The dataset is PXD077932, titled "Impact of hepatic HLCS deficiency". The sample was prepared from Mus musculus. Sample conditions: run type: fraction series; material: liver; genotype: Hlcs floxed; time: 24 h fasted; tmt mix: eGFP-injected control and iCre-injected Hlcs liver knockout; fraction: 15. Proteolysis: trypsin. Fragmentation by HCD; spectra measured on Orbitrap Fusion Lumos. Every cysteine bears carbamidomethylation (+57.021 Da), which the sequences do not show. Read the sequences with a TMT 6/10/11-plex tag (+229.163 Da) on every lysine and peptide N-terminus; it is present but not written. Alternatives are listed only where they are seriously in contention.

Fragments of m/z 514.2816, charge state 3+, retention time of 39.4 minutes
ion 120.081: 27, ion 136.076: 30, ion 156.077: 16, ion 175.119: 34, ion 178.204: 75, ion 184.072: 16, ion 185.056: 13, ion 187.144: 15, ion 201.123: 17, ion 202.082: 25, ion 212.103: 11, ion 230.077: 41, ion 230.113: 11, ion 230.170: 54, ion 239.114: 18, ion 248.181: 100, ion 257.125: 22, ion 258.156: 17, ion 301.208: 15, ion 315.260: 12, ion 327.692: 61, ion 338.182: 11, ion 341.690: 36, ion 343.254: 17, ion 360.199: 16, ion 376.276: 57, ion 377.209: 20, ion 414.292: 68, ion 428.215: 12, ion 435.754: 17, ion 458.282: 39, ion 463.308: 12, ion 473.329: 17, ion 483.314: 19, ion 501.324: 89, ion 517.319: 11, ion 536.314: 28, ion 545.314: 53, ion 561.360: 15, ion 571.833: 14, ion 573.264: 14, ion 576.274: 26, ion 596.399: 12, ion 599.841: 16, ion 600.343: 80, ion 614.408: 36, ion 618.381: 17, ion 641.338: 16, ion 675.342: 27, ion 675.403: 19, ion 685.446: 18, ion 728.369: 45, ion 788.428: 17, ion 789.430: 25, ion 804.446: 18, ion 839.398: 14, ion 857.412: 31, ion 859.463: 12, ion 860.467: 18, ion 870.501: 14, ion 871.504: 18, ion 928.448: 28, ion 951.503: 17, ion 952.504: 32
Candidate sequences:
#1 LDSHALVSEGQR, confident
Monoisotopic mass: 1539.8208 Da; Mass error: +1.4 ppm; Explained intensity: 21%; Bonds covered: 9 of 11; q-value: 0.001; Taxon: Mus musculus; Observed mass: 1539.823 Da; Residues the ladder does not order: S8-E9, G10-Q11
Identified fragments: y1 at 175.119; tag ion at 230.170; a1 at 315.260; b4 2+ at 341.690; b1 at 343.254; y3 at 360.199; b5 2+ at 377.209; b2 at 458.282; a3 at 517.319; b3 at 545.314; y5 at 576.274; y6 at 675.342; y7 at 788.428; y8 at 859.463